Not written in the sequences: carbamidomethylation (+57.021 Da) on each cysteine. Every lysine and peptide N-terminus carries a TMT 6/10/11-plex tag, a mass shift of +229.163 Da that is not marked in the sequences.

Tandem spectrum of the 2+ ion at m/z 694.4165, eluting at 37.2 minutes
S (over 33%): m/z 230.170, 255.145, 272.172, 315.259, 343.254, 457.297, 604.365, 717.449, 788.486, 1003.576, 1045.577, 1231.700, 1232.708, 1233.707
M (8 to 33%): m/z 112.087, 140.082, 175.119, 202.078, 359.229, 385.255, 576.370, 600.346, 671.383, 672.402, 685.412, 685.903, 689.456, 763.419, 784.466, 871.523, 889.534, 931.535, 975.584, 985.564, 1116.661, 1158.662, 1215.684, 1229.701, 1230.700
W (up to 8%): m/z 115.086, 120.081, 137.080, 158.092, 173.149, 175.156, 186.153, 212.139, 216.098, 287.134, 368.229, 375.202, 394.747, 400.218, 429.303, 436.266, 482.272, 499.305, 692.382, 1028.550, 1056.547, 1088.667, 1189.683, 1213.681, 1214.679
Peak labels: {"Imm-R-17": 112.09, "Imm-F": 120.08, "y1-17": 158.09, "y1": 175.12, "int TN": 216.10, "whole tag": 230.17, "y2-17": 255.15, "y2": 272.17, "int ATN": 287.13, "a1": 315.26, "b1": 343.25, "y3-17": 368.23, "int NFI": 375.20, "y3": 385.26, "int IATN": 400.22, "a2": 429.30, "b2": 457.30, "y4-17": 482.27, "a3": 576.37, "y5": 600.35, "b3": 604.37, "y6": 671.38, "parent-18^2": 685.41, "parent-17^2": 685.90, "a4": 689.46, "b4": 717.45, "y7": 784.47, "b5": 788.49, "b6-18": 871.52, "b6": 889.53, "y8": 931.54, "a7": 975.58, "b7-18": 985.56, "b7": 1003.58, "y9-17": 1028.55, "y9": 1045.58, "a8": 1088.67, "b8": 1116.66}
Best match: LNFIATNIPR
How sure: near certain
PTMs: only the fixed ones | Elemental formula: C61[13C]4H107N16[15N]O16 | Intensity explained: 65% | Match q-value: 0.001 | Order not fixed by the main ion series: none

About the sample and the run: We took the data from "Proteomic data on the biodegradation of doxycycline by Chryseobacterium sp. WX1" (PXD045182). Species sampled: Chryseobacterium sp. P567. For digestion, trypsin was used. Instrument: Orbitrap Exploris 480 (fragmentation by HCD).